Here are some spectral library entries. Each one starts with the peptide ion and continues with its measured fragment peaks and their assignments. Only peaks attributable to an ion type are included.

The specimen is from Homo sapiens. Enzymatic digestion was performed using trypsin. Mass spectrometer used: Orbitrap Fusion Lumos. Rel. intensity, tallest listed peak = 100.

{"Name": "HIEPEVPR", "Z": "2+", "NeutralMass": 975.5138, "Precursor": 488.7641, "data": [[110.071, 53, "immonium H"], [175.119, 6, "y1"], [223.155, 71, "a2"], [251.150, 47, "b2"], [255.144, 9, "y2-NH3"], [272.171, 8, "y2"], [299.170, 3, "y5(2+)"], [362.181, 30, "b3-H2O"], [371.240, 12, "y3"], [380.191, 11, "b3"], [500.281, 2, "y4"], [597.334, 72, "y5"], [606.291, 2, "b5"], [677.355, 2, "a6"], [705.352, 3, "b6"], [708.364, 14, "y6-H2O"], [726.376, 100, "y6"], [839.459, 50, "y7"]]}
Confidence: almost certain

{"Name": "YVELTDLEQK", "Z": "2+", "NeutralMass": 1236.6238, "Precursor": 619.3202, "data": [[129.102, 27, "y1-H2O"], [136.076, 67, "immonium Y"], [147.112, 7, "y1"], [235.144, 100, "a2"], [258.145, 7, "y2-NH3"], [263.138, 34, "b2"], [392.186, 12, "b3"], [404.212, 11, "y3"], [517.297, 9, "y4"], [632.326, 9, "y5"], [733.367, 26, "y6"], [846.454, 22, "y7"], [957.490, 12, "y8-H2O"], [975.497, 76, "y8"]]}
Confidence: almost certain

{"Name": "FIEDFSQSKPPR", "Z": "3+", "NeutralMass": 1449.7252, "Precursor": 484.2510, "data": [[101.070, 11, "immonium Q"], [120.081, 100, "immonium F"], [175.119, 21, "y1"], [233.165, 93, "a2"], [261.157, 16, "b2"], [272.175, 16, "y2"], [369.225, 74, "y3"], [400.226, 12, "y7(2+)"], [473.758, 20, "y8(2+)"], [497.318, 14, "y4"], [531.273, 19, "y9(2+)"], [584.350, 24, "y5"], [586.789, 27, "y10-H2O(2+)"], [595.794, 64, "y10(2+)"], [712.411, 13, "y6"], [799.440, 20, "y7"]]}
Confidence: almost certain

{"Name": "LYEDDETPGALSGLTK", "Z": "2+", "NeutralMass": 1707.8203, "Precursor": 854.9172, "data": [[129.102, 1, "y1-H2O"], [136.076, 30, "immonium Y"], [147.112, 3, "y1"], [226.118, 2, "int PGA"], [227.066, 2, "int ED-H2O"], [231.061, 2, "int DD"], [245.076, 4, "int ED"], [248.160, 6, "y2"], [249.159, 53, "a2"], [265.119, 3, "int YE-CO"], [277.154, 23, "b2"], [293.113, 7, "int YE"], [328.112, 2, "int DET-H2O"], [339.202, 3, "int PGAL"], [342.092, 6, "int EDD-H2O"], [346.123, 4, "int DET"], [360.102, 7, "int EDD"], [361.244, 2, "y3"], [406.197, 3, "b3"], [408.140, 5, "int YED"], [418.265, 9, "y4"], [422.249, 2, "y9(2+)"], [483.256, 3, "int PGALSG"], [489.146, 2, "int EDDE"], [505.296, 16, "y5"], [521.225, 2, "b4"], [523.165, 5, "int YEDD"], [618.242, 2, "b5-H2O"], [618.381, 10, "y6"], [636.247, 3, "b5"], [689.414, 4, "y7"], [746.439, 7, "y8"], [825.475, 5, "y9-H2O"], [843.490, 100, "y9"], [848.326, 2, "b7-H2O"], [866.341, 2, "b7"], [926.520, 2, "y10-H2O"], [944.539, 25, "y10"], [1055.576, 4, "y11-H2O"], [1056.558, 2, "y11-NH3"], [1170.601, 1, "y12-H2O"], [1188.610, 10, "y12"], [1285.616, 3, "y13-H2O"], [1303.634, 19, "y13"], [1414.670, 6, "y14-H2O"], [1432.676, 17, "y14"]]}
Confidence: almost certain